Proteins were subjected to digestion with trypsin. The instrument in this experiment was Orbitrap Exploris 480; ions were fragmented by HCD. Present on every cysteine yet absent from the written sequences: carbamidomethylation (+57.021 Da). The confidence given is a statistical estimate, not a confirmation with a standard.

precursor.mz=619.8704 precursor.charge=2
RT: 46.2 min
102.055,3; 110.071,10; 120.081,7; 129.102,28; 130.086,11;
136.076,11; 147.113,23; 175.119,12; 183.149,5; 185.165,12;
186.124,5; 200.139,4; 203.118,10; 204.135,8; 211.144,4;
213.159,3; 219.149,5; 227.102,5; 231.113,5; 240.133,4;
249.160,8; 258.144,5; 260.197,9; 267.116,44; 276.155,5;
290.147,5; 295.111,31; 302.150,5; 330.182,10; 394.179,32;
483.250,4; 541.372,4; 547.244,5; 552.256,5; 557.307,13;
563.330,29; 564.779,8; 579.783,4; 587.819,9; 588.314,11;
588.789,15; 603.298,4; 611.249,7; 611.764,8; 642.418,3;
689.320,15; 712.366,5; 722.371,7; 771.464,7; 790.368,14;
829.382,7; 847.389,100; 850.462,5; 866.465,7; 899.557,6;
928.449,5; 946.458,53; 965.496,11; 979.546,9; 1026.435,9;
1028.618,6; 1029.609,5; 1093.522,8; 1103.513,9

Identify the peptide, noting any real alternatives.
LPEKETPAIIK [0.99]

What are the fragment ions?
147.113  y1
260.197  y2
541.372  y5
642.418  y6
771.464  y7
899.557  y8
563.330  y10^2
211.144  b2
866.465  b8
979.546  b9
129.102  y1-18
130.086  y1-17
183.149  a2
102.055  imm E
Probable co-eluting peptide: M(ox)FVGTAAQEDR, 2+, precursor 620.78. Ions: y1 175.119, y2 290.147, b2 295.111, b3 394.179, y4 547.244, y6 689.320, y7 790.368, y8 847.389, y9 946.458, y10 1093.522